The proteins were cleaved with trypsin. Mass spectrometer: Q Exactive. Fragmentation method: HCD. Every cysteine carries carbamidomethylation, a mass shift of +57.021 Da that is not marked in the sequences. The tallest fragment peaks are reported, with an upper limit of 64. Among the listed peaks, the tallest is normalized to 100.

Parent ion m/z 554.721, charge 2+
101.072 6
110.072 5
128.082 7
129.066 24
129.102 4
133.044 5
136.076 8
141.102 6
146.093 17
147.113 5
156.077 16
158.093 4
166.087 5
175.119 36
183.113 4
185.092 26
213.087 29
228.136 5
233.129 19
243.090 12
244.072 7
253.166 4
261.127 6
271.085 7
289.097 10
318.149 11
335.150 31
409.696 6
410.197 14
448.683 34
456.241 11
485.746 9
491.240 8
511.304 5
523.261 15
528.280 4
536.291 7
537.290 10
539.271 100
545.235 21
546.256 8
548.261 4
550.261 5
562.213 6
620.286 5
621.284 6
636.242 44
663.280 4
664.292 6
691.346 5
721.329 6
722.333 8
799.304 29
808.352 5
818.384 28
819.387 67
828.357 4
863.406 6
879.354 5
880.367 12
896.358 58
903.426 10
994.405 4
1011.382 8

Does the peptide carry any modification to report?
No, none to report.

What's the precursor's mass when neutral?
By the relation M = (m/z − 1.00728) × 2, M is 1107.427 Da.

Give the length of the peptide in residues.
9 amino acid residues.

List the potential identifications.
PDPYGEDCR
Match probability: 99%
Lower-ranked matches: none found

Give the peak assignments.
- 133.044: imm. C(cam)
- 136.076: imm. Y
- 158.093: y1-NH3
- 175.119: y1
- 185.092: a2
- 213.087: b2
- 335.150: y2
- 448.683: y7++
- 562.213: int(PYGED)
- 636.242: y5
- 799.304: y6
- 896.358: y7
- 1011.382: y8

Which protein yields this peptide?
Acid ceramidase (ASAH1, R4GH41, Gallus gallus), residues 24 to 32 (other genes whose proteins hold it: 1).

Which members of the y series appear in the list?
y1, y2, y5, y6, y7 and y8.